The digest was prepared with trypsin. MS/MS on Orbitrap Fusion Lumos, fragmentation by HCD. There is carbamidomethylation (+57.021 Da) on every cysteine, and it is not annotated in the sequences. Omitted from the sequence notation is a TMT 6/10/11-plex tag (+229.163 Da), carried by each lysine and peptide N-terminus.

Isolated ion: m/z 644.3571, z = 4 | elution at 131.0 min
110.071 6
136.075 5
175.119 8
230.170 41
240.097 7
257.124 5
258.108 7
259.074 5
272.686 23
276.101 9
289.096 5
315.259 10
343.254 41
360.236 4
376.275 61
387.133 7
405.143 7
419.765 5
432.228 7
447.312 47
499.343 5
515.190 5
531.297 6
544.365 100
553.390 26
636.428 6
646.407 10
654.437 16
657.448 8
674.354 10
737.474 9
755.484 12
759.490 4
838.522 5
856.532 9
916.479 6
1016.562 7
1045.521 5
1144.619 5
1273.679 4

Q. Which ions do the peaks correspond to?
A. y1 +K at 376.275, y2 +A at 447.312, y3 +P at 544.365, y3(2+) at 272.686, y4 +L at 657.448, b1 +L at 343.254, b3 +PL at 553.390, b4 +T at 654.437, b5 +T at 755.484, b6 +T at 856.532, b7 +C at 1016.562, b8 +Q at 1144.619, b4-H2O at 636.428, b5-H2O at 737.474, b6-H2O at 838.522, a1 at 315.259, QE-H2O internal at 240.097, QQ internal at 257.124, QE internal at 258.108, QM[Oxidation] internal at 276.101, CQ internal at 289.096, M[Oxidation]QE-H2O internal at 387.133, M[Oxidation]QE internal at 405.143, cleaved tag at 230.170

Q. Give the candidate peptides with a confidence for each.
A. LPLTTTCQQQM[Oxidation]QELLPAK
Confidence in the match: 99%